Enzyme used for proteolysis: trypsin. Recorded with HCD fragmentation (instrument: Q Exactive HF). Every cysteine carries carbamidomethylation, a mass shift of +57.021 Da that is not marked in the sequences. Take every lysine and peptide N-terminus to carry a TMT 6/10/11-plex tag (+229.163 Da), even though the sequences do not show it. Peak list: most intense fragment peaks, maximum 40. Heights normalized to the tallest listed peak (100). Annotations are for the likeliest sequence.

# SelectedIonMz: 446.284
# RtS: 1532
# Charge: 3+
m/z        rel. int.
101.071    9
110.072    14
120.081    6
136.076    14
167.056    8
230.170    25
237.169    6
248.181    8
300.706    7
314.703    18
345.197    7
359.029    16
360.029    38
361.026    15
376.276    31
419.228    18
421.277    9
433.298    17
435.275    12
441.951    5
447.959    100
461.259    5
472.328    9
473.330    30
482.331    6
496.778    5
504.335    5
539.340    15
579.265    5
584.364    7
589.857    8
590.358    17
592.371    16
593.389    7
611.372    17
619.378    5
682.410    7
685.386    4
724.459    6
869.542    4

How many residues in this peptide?
7 residues long.

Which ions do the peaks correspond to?
376.28 -> y1 +K; 539.34 -> y2 +Y; 314.70 -> b3²⁺ +RLE; 482.33 -> b2-NH3; 611.37 -> b3-NH3; 682.41 -> b4-NH3; 136.08 -> imm Y; 230.17 -> intact tag

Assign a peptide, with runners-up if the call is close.
RLEAVYK
Confidence: 0.98

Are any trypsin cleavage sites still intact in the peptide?
Yes: after R1 (1 in all).